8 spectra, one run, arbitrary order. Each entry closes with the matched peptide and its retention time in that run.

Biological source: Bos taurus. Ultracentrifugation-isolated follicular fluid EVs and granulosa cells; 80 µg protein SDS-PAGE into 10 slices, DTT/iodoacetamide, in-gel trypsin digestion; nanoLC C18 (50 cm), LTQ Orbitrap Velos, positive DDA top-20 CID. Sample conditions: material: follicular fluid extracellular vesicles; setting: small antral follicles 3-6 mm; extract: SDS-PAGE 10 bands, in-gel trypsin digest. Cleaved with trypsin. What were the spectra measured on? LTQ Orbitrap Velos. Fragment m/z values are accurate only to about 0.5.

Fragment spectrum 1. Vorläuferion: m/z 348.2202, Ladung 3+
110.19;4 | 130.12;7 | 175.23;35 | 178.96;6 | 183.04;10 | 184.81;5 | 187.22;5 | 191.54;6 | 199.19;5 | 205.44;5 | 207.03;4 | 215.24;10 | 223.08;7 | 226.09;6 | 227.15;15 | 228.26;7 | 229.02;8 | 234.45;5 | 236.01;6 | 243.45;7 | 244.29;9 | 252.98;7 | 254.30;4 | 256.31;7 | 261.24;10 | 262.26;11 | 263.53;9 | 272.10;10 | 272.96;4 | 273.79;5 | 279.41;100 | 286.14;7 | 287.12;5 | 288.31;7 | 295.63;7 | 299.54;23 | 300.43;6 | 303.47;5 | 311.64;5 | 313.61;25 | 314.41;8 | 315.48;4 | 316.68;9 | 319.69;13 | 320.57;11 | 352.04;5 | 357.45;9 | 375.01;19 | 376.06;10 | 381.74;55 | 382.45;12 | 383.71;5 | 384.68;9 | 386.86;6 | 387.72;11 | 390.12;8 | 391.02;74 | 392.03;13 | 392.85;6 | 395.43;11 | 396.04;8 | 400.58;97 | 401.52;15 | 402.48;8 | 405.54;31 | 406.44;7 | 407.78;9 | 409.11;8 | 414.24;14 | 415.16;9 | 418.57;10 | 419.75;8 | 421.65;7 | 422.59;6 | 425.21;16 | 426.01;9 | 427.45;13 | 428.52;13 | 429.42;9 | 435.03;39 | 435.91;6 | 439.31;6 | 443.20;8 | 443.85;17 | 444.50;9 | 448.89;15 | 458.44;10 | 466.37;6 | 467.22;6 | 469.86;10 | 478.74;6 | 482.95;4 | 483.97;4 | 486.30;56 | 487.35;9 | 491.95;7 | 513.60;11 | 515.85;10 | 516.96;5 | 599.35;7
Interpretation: SRIEILRR (confidence 95%)
Peak labels: y1 at 175.23 | y3 at 444.50 | y4^2 at 279.41 | y6^2 at 400.58 | b4 at 486.30 | b5 at 599.35 | b7^2 at 435.03 | b2-17 at 227.15 | b4 iso1 at 487.35
Eluted at 44.2 min

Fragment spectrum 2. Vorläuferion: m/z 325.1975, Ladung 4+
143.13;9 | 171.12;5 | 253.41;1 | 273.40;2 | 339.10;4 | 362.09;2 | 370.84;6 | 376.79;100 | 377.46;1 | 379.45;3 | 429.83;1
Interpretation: GILRTPDTIRR (confidence 99%)
Peak labels: y4^2 at 273.40 | y6^2 at 379.45 | y8^3 at 339.10 | y9^3 at 376.79 | b2 at 171.12 | a2 at 143.13
Eluted at 45.8 min

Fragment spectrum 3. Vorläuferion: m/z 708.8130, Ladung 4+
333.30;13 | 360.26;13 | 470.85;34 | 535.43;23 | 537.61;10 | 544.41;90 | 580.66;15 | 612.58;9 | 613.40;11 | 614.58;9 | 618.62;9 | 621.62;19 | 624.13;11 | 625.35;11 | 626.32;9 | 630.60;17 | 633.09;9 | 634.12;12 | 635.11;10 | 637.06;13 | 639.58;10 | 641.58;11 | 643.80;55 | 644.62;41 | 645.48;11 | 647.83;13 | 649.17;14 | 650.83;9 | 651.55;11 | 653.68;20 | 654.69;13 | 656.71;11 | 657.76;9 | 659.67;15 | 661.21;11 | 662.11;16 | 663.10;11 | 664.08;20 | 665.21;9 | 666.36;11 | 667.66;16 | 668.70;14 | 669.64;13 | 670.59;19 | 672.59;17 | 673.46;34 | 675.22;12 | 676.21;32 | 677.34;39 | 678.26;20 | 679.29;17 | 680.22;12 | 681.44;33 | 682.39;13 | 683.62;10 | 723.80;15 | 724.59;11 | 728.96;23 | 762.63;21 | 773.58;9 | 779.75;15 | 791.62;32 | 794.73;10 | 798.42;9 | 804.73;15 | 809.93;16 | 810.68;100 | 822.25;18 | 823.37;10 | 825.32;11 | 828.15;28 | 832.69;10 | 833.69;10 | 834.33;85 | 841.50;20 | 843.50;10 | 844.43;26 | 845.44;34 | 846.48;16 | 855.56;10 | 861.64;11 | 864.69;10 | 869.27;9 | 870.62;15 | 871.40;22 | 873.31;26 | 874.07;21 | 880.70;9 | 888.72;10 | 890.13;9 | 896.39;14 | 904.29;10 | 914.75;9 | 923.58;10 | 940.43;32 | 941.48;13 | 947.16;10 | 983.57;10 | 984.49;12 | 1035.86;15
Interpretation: M[Oxidation]GQAGSTISNSHAQPFDFPDDHQNSK (confidence 99%)
Peak labels: y5 at 613.40 | y7 at 843.50 | y8 at 940.43 | y8^2 at 470.85 | y9^2 at 544.41 | y21^3 at 791.62 | y22^3 at 810.68 | y23^3 at 834.33 | b7 at 649.17 | b18^2 at 947.16 | y8 iso1 at 941.48
Eluted at 50.5 min

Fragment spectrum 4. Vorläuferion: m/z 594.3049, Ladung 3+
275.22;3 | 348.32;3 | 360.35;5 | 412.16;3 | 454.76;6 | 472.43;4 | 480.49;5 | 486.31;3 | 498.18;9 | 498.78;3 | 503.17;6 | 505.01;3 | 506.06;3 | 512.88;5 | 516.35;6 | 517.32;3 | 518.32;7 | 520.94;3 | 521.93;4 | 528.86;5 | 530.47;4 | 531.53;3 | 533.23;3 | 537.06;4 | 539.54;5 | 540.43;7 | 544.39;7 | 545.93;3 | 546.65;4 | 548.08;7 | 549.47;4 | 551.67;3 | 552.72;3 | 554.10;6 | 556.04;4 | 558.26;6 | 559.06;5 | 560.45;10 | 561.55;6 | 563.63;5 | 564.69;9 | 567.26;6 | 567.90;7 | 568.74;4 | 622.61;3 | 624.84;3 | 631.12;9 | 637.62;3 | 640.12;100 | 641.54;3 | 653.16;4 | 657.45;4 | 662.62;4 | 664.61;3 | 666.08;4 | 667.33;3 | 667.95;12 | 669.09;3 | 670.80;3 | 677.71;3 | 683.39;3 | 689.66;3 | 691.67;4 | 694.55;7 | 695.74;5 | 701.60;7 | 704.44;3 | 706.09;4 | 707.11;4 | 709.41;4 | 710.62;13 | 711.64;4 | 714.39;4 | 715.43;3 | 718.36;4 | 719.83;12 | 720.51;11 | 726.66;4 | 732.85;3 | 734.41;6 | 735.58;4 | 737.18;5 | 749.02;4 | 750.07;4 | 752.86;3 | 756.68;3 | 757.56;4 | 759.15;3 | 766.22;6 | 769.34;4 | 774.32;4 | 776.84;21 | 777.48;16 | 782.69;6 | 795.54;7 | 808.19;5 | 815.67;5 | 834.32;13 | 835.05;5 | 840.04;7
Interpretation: LDNC[Carbamidomethyl]PSVSPHLKGQTK (confidence 99%)
Peak labels: y9^2 at 498.18 | y12^2 at 640.12 | y13^2 at 719.83 | y14^2 at 776.84 | y15^2 at 834.32 | b4 at 503.17 | y12-18^2 at 631.12
Eluted at 35.8 min

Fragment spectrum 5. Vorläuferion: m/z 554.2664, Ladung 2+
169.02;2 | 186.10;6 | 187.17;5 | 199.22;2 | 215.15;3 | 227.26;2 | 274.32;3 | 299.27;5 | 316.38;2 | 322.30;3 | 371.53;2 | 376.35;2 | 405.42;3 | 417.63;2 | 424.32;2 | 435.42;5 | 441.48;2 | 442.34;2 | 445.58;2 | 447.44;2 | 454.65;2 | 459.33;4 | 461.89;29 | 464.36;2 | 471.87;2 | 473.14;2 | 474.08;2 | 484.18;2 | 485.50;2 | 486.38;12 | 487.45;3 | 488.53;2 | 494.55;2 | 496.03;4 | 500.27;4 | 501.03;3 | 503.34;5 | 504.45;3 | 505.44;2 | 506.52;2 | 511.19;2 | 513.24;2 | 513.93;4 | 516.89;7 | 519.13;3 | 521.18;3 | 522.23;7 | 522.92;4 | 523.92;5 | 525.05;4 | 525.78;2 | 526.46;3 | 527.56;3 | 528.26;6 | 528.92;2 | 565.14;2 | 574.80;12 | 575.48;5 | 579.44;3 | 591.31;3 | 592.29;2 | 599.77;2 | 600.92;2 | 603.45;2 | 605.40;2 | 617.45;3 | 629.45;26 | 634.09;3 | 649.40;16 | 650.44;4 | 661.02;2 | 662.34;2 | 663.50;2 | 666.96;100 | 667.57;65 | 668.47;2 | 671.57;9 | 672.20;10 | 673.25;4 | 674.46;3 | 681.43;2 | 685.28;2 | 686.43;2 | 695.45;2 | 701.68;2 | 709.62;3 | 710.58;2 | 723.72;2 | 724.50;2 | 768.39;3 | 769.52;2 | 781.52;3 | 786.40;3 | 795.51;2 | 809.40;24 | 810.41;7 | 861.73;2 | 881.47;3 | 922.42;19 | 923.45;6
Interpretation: GQLC[Carbamidomethyl]VDLM[Oxidation]R (confidence 99%)
Peak labels: y2 at 322.30 | y3 at 435.42 | y5 at 649.40 | y6 at 809.40 | y7 at 922.42 | y7^2 at 461.89 | b2 at 186.10 | b3 at 299.27 | b4 at 459.33 | b7 at 786.40 | b7-18 at 768.39 | y5 iso1 at 650.44 | y6 iso1 at 810.41 | y7 iso1 at 923.45
Eluted at 55.2 min

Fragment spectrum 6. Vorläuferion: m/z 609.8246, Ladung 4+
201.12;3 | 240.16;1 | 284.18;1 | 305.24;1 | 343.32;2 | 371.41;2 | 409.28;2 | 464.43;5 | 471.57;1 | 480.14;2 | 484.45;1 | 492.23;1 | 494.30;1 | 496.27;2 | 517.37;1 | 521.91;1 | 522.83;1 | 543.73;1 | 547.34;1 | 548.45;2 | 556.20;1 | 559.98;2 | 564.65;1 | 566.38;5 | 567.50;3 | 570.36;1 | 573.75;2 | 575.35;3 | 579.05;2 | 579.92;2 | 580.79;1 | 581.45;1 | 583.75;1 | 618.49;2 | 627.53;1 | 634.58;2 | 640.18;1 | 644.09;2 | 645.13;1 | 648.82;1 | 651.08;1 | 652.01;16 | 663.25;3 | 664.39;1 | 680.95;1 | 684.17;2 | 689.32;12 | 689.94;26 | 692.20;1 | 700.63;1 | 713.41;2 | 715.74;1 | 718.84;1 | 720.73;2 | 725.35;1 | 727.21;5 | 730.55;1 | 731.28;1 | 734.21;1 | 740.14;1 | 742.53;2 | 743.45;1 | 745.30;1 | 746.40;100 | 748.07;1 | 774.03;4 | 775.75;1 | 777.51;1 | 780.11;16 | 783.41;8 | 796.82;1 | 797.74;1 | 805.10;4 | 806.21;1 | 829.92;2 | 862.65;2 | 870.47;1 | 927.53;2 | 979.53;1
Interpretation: VTGIITQGARDFGHIQYVAAYR (confidence 99%)
Peak labels: y12^2 at 720.73 | y15^3 at 575.35 | y17^3 at 652.01 | y18^3 at 689.32 | y20^3 at 746.40 | y21^3 at 780.11 | b2 at 201.12
Eluted at 73.7 min

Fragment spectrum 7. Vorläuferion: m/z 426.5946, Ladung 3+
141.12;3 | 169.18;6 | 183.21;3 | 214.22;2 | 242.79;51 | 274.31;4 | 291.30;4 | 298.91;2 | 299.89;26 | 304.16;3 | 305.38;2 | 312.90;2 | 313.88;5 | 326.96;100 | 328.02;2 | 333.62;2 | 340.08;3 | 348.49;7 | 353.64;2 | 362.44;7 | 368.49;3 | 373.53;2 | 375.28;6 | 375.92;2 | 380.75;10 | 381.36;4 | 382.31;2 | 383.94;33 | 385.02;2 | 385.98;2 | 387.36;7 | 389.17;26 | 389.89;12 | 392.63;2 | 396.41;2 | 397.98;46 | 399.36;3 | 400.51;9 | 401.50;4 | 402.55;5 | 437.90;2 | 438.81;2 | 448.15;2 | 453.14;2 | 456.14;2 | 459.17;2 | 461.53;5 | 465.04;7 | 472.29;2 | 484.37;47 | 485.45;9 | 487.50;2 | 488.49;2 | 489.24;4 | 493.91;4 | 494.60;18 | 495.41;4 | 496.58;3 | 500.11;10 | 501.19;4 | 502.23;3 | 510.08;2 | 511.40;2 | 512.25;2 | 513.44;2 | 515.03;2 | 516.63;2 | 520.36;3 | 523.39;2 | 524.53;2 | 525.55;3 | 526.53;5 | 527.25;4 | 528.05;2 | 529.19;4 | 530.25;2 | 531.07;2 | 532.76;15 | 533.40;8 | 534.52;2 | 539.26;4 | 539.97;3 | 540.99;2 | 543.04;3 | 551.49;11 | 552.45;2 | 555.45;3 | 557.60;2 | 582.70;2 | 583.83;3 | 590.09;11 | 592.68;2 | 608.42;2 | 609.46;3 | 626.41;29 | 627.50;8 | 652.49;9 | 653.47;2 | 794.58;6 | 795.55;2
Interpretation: VNNKGLPAPIVR (confidence 99%)
Peak labels: y2 at 274.31 | y3 at 387.36 | y4 at 484.37 | y4^2 at 242.79 | y5 at 555.45 | y6 at 652.49 | y6^2 at 326.96 | y10^2 at 532.76 | y11^2 at 590.09 | b6 at 626.41 | b8 at 794.58 | b8^2 at 397.98 | b8-18^2 or b8-17^2 at 389.17 | y4 iso1 at 485.45 | b6 iso1 at 627.50 | y6 iso1 at 653.47 | b8 iso1 at 795.55
Eluted at 44.5 min

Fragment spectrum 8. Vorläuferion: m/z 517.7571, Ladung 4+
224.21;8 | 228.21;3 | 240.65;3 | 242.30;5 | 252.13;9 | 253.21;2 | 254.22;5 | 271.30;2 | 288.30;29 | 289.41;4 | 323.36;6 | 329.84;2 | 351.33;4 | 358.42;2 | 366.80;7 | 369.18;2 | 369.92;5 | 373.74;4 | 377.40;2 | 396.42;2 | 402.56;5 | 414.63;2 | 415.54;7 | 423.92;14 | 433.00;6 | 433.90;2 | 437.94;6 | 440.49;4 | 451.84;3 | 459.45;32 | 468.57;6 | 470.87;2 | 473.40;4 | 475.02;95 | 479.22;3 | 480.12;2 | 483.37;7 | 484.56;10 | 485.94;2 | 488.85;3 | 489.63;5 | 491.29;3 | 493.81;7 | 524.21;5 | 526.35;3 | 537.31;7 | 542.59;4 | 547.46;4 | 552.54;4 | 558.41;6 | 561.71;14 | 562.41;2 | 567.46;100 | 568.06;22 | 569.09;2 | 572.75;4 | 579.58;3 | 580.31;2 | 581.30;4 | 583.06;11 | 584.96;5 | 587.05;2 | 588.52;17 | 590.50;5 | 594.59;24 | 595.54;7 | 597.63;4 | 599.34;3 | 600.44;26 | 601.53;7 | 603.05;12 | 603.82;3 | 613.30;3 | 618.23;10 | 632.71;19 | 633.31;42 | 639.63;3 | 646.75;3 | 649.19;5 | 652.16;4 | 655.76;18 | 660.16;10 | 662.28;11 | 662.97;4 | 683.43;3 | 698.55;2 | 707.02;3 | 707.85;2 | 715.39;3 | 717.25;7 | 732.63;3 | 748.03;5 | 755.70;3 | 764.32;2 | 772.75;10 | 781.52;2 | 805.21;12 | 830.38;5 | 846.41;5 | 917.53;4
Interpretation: DGPVRPQNAEEEKAGSDLR (confidence 99%)
Peak labels: y2 at 288.30 | y6 at 618.23 | y10^2 at 567.46 | y11^2 at 603.05 | y12^2 at 660.16 | y14^2 at 772.75 | b4 at 369.18 | b12^2 at 662.28 | b13^3 at 484.56 | b3-18 at 252.13 | b9-18^2 at 459.45 | b11-18^2 or b17-18^3 at 588.52 | y16^3 or y6-18 at 600.44
Eluted at 38.1 min